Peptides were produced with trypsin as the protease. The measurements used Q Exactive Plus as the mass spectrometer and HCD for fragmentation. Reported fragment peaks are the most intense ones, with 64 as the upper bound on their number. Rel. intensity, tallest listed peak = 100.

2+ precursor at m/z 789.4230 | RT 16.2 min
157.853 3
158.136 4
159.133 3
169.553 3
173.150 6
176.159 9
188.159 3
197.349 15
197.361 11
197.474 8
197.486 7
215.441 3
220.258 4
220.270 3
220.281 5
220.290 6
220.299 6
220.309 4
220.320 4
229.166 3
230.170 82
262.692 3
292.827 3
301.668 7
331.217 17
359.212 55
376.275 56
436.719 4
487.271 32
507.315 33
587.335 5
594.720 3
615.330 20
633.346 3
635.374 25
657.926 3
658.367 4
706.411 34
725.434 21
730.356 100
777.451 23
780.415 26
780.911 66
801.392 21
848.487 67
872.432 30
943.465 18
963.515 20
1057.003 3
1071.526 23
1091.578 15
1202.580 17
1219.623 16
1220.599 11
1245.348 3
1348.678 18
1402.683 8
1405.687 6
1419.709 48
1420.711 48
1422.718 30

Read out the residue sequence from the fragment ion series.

Precursor m/z 789.4230, charge 2+, neutral mass 1576.831 Da.

y ions, from the C-terminus, starting at water plus a proton (19.018):
y1 376.275: +357.257 = K(+229.16)
y2 507.315: +131.040 = M
y3 635.374: +128.059 = Q
y4 706.411: +71.037 = A
y5 777.451: +71.040 = A
y6 848.487: +71.036 = A
y7 963.515: +115.028 = D
y8 1091.578: +128.063 = Q
y9 1219.623: +128.045 = Q
From: last y ion; to: whole peptide (MH+); difference: 358.22 = E with the terminal +229.16

b series from the N-terminal end, starting value H+ (1.007):
b1 359.212: +358.205 = E with the terminal +229.16
b2 487.271: +128.059 = Q
b3 615.330: +128.059 = Q
b4 730.356: +115.026 = D
b5 801.392: +71.036 = A
b6 872.432: +71.040 = A
b7 943.465: +71.033 = A
b8 1071.526: +128.061 = Q
Interval from the last b ion to the full peptide (MH+ less H2O): 488.30 = a mass that would fit K(+229.16) + M

The peptide that matches is [TMT6plex]-EQQDAAAQMK[TMT6plex], with a calculated mass of 1576.828 Da.

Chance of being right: 99%
Fragment assignments: cleaved tag 230.170 | a1 331.217 | b1 359.212 | y1 376.275 | b2 487.271 | y2 507.315 | a3 587.335 | b3 615.330 | y3 635.374 | y4 706.411 | b4 730.356 | y5 777.451 | p-18(2+) 780.415 | p-17(2+) 780.911 | b5 801.392 | y6 848.487 | b6 872.432 | b7 943.465 | y7 963.515 | b8 1071.526 | y8 1091.578 | y9 1219.623